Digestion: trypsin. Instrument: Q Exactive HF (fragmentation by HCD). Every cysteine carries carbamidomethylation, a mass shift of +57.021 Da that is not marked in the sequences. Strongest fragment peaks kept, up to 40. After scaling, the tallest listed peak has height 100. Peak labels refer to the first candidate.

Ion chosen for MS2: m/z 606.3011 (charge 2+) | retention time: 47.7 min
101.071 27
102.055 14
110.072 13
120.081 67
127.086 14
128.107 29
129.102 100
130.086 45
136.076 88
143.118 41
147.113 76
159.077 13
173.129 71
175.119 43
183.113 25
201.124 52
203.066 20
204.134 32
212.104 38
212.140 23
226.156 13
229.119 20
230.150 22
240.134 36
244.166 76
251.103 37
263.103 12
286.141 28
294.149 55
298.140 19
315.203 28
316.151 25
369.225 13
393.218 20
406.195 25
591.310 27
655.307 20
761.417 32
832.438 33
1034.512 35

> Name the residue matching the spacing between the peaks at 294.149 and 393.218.
For a gap of 99.069, the match is valine (V), with residue mass 99.068.

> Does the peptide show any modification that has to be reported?
Yes. What should be reported: oxidation on M10.

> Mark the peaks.
y1 +K 147.113, y2 +M[Oxidation] 294.149, y3 +V 393.218, y5 +DF 655.307, b2 +IS 201.124, b3 +D 316.151, y1-H2O 129.102, y1-NH3 130.086, y2-CH4SO 230.150, y7-CH4SO 761.417, y10-CH4SO 1034.512, b2-H2O 183.113, b3-H2O 298.140, a2 173.129, int. GID 286.141, Imm-F 120.081

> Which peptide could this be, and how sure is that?
ISDAGIDFVM[Oxidation]K, probability 0.99

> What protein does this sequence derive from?
Uncharacterized protein (PTTT1_LOCUS7820, A0A8J9SZT2), residues 12 to 22.

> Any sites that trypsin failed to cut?
There are none.

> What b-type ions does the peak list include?
b2 and b3.

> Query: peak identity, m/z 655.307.
The peak at m/z 655.307 is y5: the last 5 residues (DFVMK), charge 1+.